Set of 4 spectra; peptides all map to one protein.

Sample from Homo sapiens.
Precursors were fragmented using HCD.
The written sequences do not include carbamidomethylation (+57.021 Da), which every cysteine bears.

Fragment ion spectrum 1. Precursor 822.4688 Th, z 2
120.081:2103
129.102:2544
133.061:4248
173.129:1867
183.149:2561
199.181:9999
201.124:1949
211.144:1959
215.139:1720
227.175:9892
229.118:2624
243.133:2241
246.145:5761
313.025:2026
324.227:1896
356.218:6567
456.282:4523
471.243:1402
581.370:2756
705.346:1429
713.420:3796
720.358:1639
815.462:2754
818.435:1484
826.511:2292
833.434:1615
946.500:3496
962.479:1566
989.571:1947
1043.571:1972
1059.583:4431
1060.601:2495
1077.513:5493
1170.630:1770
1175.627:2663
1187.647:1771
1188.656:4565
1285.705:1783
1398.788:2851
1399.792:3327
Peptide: LLELDSFLKEPILN
Probability: 0.99
Peaks accounted for:
120.081:2103 = F immonium
129.102:2544 = unknown
133.061:4248 = y1
173.129:1867 = unknown
183.149:2561 = int(PI-CO)
199.181:9999 = a2
201.124:1949 = unknown
211.144:1959 = int(PI)
215.139:1720 = int(LE-CO)
227.175:9892 = b2
229.118:2624 = y2-NH3
243.133:2241 = int(LE)
246.145:5761 = y2
313.025:2026 = unknown
324.227:1896 = int(PIL)
356.218:6567 = b3
456.282:4523 = y4
471.243:1402 = int(LELD)
581.370:2756 = unknown
705.346:1429 = unknown
713.420:3796 = y6
720.358:1639 = unknown
815.462:2754 = unknown
818.435:1484 = b7
826.511:2292 = y7
833.434:1615 = unknown
946.500:3496 = unknown
962.479:1566 = unknown
989.571:1947 = unknown
1043.571:1972 = y9-NH3
1059.583:4431 = unknown
1060.601:2495 = y9
1077.513:5493 = unknown
1170.630:1770 = unknown
1175.627:2663 = y10
1187.647:1771 = unknown
1188.656:4565 = b10
1285.705:1783 = b11
1398.788:2851 = b12
1399.792:3327 = b12 13C

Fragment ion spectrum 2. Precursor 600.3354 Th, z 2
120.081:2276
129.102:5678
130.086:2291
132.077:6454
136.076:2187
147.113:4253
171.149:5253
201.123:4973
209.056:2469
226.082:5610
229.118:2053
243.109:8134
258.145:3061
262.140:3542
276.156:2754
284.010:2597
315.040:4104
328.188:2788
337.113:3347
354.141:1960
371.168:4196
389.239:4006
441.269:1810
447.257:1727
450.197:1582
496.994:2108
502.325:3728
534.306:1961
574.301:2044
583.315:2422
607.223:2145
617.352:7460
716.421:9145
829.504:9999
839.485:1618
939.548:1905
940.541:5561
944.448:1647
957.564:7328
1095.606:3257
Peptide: NQQLVDIIEK
Probability: 0.99
Peaks accounted for:
120.081:2276 = unknown
129.102:5678 = y1-H2O
130.086:2291 = y1-NH3
132.077:6454 = unknown
136.076:2187 = unknown
147.113:4253 = y1
171.149:5253 = unknown
201.123:4973 = int(DI-CO)
209.056:2469 = unknown
226.082:5610 = b2-NH3
229.118:2053 = int(DI)
243.109:8134 = b2
258.145:3061 = y2-H2O
262.140:3542 = unknown
276.156:2754 = y2
284.010:2597 = unknown
315.040:4104 = unknown
328.188:2788 = int(LVD)
337.113:3347 = unknown
354.141:1960 = b3-NH3
371.168:4196 = b3
389.239:4006 = y3
441.269:1810 = int(LVDI)
447.257:1727 = unknown
450.197:1582 = unknown
496.994:2108 = unknown
502.325:3728 = y4
534.306:1961 = y9-H2O²⁺
574.301:2044 = unknown
583.315:2422 = b5
607.223:2145 = unknown
617.352:7460 = y5
716.421:9145 = y6
829.504:9999 = y7
839.485:1618 = unknown
939.548:1905 = y8-H2O
940.541:5561 = y8-NH3
944.448:1647 = unknown
957.564:7328 = y8
1095.606:3257 = unknown

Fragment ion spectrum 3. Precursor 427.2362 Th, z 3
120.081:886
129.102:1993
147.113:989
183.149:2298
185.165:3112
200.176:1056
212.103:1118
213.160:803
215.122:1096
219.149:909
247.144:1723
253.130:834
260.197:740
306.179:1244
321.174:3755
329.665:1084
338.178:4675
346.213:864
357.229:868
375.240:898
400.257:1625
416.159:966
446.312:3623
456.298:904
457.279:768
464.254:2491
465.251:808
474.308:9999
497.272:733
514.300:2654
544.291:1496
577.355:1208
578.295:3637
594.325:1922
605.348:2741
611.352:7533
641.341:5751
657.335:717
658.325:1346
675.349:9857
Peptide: KVFVMPNGM[+15.9949]LK
Probability: 0.99
Peaks accounted for:
120.081:886 = F immonium
129.102:1993 = y1-H2O
147.113:989 = y1
183.149:2298 = unknown
185.165:3112 = unknown
200.176:1056 = a2
212.103:1118 = int(PN)
213.160:803 = unknown
215.122:1096 = unknown
219.149:909 = int(VF-CO)
247.144:1723 = int(VF)
253.130:834 = unknown
260.197:740 = y2
306.179:1244 = y6-CH4SO²⁺
321.174:3755 = unknown
329.665:1084 = y6-NH3²⁺
338.178:4675 = y6²⁺
346.213:864 = int(VFV)
357.229:868 = b3-H2O
375.240:898 = b3
400.257:1625 = y4-CH4SO
416.159:966 = int(PNGM[+15.9949])
446.312:3623 = a4
456.298:904 = b4-H2O
457.279:768 = b4-NH3
464.254:2491 = y4
465.251:808 = unknown
474.308:9999 = b4
497.272:733 = unknown
514.300:2654 = y5-CH4SO
544.291:1496 = unknown
577.355:1208 = a5
578.295:3637 = y5
594.325:1922 = unknown
605.348:2741 = b5
611.352:7533 = y6-CH4SO
641.341:5751 = unknown
657.335:717 = unknown
658.325:1346 = y6-NH3
675.349:9857 = y6

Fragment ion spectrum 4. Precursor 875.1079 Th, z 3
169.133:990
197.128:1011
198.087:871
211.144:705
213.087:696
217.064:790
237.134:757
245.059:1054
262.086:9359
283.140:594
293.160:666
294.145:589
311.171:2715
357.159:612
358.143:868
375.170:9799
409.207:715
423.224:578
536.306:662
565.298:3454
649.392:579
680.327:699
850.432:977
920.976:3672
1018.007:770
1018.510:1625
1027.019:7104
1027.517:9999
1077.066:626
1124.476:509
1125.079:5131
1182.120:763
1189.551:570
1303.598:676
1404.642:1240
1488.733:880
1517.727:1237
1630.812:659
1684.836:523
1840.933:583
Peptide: M[+15.9949]NLPVPDPILLTNSHDGLDGPTYK
Probability: 0.99
Peaks accounted for:
169.133:990 = int(PV-CO)
197.128:1011 = int(PV)
198.087:871 = b2-CH4SO
211.144:705 = int(LP)
213.087:696 = int(PD)
217.064:790 = unknown
237.134:757 = unknown
245.059:1054 = b2-NH3
262.086:9359 = b2
283.140:594 = unknown
293.160:666 = unknown
294.145:589 = unknown
311.171:2715 = b3-CH4SO
357.159:612 = b3-H2O
358.143:868 = b3-NH3
375.170:9799 = b3
409.207:715 = int(PVPD)
423.224:578 = int(PDPI)
536.306:662 = int(PDPIL)
565.298:3454 = y5
649.392:579 = int(PDPILL)
680.327:699 = y6
850.432:977 = y8
920.976:3672 = y17²⁺
1018.007:770 = y19-H2O²⁺
1018.510:1625 = y19-NH3²⁺
1027.019:7104 = y19²⁺
1027.517:9999 = y19²⁺ 13C
1077.066:626 = unknown
1124.476:509 = unknown
1125.079:5131 = y21²⁺
1182.120:763 = unknown
1189.551:570 = y11
1303.598:676 = y12
1404.642:1240 = y13
1488.733:880 = unknown
1517.727:1237 = y14
1630.812:659 = y15
1684.836:523 = unknown
1840.933:583 = y17

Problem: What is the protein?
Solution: Proteasome activator complex subunit 3 (PSME3, P61289).

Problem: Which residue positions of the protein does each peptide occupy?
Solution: LLELDSFLKEPILN (38-51), MNLPVPDPILLTNSHDGLDGPTYK (62-85), KVFVMPNGMLK (100-110), NQQLVDIIEK (112-121).

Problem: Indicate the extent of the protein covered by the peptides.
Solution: The sequence coverage is 59 of 254 residues, equal to 23%.